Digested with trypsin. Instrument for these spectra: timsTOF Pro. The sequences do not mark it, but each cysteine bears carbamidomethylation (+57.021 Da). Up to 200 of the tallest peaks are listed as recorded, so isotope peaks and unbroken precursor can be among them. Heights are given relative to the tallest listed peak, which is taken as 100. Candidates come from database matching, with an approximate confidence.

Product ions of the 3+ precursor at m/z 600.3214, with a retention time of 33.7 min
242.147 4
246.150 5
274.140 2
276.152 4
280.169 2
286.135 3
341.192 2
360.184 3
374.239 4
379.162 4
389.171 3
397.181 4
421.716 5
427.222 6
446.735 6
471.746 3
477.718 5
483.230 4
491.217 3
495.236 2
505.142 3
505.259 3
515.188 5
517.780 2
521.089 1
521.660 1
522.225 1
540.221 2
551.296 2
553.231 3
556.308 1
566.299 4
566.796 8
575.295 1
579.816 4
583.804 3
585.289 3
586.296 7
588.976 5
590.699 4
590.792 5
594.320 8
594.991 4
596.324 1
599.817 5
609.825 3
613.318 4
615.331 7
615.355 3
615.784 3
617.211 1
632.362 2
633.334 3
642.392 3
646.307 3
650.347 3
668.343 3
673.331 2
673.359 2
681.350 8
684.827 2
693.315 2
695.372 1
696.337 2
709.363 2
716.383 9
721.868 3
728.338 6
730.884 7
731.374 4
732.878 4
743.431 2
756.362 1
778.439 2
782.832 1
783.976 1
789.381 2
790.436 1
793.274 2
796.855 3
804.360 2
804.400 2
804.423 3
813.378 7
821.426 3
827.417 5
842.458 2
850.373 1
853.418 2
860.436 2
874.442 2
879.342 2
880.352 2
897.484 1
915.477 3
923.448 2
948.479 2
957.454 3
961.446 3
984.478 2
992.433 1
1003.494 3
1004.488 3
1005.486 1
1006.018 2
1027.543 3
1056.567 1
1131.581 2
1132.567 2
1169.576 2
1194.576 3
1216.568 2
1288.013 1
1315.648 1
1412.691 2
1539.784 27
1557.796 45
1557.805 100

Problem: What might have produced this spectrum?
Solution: QIPVTEKGTETPEIEK (0.99)

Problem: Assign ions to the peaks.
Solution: y2 +EK at 276.152, y5 +PEI at 615.331, y6 +T at 716.383, y9 +GTE at 1003.494, y10 +K at 1131.581, y10(2+) at 566.299, y12(2+) +TE at 681.350, y13(2+) +V at 730.884, y14 +P at 1557.805, b2 +QI at 242.147, y7-18 at 827.417, y13-18(2+) at 721.868, y14-18 at 1539.784, b6-18 at 650.347, b7-18 at 778.439, b11-18(2+) at 583.804, precursor-18(3+) at 594.320, int. PVTE at 427.222, y9 M+1 at 1004.488, y9 M+2 at 1005.486

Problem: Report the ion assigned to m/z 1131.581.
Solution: That's y10 at m/z 1131.581, in other words the last 10 residues (KGTETPEIEK), charge 1+.

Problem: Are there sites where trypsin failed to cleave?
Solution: 1; cleavage was missed after K7.

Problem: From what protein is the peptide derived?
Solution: 5'-nucleotidase, C-terminal domain (SAMN05444388_104104, A0A1M5MA65), residues 40 to 55.

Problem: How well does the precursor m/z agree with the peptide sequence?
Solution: m/z calculated: 600.3193. Resulting error: +3.5 ppm.